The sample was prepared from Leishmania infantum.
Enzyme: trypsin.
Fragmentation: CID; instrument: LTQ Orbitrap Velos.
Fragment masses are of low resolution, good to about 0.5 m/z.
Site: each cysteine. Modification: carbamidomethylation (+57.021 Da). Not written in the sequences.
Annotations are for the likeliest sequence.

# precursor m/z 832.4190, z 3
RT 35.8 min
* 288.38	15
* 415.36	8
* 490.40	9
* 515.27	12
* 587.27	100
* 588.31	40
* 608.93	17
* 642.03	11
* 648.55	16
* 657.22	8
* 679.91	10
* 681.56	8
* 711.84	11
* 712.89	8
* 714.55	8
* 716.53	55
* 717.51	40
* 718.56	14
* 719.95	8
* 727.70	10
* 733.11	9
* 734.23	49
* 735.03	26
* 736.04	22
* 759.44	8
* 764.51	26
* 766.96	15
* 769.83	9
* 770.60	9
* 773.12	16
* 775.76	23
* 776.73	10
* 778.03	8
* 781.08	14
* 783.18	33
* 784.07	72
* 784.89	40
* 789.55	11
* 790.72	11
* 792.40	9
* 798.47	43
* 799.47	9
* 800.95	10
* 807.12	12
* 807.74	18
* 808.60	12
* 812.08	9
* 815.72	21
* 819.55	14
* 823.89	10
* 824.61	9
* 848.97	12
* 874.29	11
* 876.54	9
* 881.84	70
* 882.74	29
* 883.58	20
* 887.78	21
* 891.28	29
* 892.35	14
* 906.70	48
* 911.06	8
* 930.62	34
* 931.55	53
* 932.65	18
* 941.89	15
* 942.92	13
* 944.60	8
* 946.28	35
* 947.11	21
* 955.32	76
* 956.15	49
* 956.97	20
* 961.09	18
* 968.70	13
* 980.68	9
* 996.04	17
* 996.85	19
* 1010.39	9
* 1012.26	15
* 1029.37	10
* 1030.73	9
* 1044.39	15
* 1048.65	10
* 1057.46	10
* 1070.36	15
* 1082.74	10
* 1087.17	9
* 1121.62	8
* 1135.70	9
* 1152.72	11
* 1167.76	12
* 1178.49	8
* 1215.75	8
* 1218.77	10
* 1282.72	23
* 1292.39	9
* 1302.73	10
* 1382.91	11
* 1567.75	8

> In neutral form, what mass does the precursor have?
2494.235 Da, found by subtracting 1.00728 from the m/z and multiplying the difference by 3.

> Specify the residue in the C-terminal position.
Arginine (R)

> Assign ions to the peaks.
288.38  y2
415.36  y7^2
490.40  y4
587.27  y5
588.31  y5 M+1
716.53  y6
734.23  b12^2
783.18  b13^2
881.84  b15-H2O^2
930.62  y8
946.28  b16-H2O^2
955.32  b16^2
1215.75  y10

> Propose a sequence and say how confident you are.
LLLDEEETHAEWVTLEPSDLR - confident, 99%

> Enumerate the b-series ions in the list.
b12, b13 and b16.

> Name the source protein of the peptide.
Protein_kinase_-_putative (LINF_260030900, A0A6L0XH01), residues 428 to 448.

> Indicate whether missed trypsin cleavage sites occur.
None were missed.

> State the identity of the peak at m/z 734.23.
Assignment for m/z 734.23: b12^2, i.e. the first 12 residues (LLLDEEETHAEW), charge 2+.